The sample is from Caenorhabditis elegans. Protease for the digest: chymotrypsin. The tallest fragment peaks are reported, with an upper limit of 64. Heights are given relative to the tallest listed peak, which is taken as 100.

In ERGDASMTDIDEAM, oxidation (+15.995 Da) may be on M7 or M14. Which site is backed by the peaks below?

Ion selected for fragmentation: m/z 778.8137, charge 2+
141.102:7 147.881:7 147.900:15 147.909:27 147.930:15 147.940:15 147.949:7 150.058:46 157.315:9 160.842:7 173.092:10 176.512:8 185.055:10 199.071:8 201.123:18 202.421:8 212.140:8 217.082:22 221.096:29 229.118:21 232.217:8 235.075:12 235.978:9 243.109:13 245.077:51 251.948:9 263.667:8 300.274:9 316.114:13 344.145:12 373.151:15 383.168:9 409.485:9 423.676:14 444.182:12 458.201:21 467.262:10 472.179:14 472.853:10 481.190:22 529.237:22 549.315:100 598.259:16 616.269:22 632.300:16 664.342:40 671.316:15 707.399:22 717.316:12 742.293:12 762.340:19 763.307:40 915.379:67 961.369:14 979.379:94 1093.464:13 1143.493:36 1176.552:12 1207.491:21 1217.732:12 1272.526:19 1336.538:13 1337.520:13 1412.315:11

With the modification at M7, the peptide reads ERGDASM(ox)TDIDEAM. Ion(s) y1 at 150.058, b7 at 763.307 and b9 at 979.379: match for M7, no match for M14.

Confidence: 0.99
Matched peaks:
- y1, 150.058
- y2, 221.096
- b4, 458.201
- b5, 529.237
- b6, 616.269
- b7, 763.307
- b9, 979.379
- b11, 1207.491
- b12, 1336.538
- b6-H2O, 598.259
- b7-H2O^2, 373.151
- b8-H2O^2, 423.676
- b9-CH4SO, 915.379
- b9-H2O, 961.369
- b9-H2O^2, 481.190
- b11-CH4SO, 1143.493
- int DEA, 316.114
- int DID, 344.145